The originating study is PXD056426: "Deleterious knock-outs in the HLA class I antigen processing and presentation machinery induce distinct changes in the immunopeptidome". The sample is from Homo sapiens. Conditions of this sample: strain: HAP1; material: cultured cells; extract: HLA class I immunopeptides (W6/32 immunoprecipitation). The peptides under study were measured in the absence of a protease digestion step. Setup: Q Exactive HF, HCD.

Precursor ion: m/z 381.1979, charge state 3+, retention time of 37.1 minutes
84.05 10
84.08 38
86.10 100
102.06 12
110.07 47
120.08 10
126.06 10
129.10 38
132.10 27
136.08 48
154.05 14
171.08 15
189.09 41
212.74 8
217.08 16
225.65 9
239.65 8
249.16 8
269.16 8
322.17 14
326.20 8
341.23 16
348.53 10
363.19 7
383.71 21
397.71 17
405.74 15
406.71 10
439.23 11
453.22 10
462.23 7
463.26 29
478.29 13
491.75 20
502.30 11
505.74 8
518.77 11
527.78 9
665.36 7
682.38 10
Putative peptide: SEDKARWHL
Probability: 99%
Mods: none; Molecular formula: C50H76N16O15; Explained intensity: 52%; Bonds covered: 6 of 8; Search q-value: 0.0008; Neutral mass: 1140.572 Da
Peak annotations: 86.10 -> immonium L/I, 110.07 -> immonium H, 189.09 -> a2, 84.08 -> immonium K-NH3, 463.26 -> y7 2+, 132.10 -> y1, 217.08 -> b2, 405.74 -> y6 2+, 102.06 -> immonium E, 518.77 -> y8-H2O 2+, 84.05 -> immonium E-H2O, 682.38 -> y5, 527.78 -> y8 2+, 505.74 -> b8 2+, 269.16 -> y2
Probable second peptide in the scan: RLAHYIDRV, charge 3, m/z 381.55; its peaks: 341.23 -> b3, 478.29 -> b4, 502.30 -> y4, 665.36 -> y5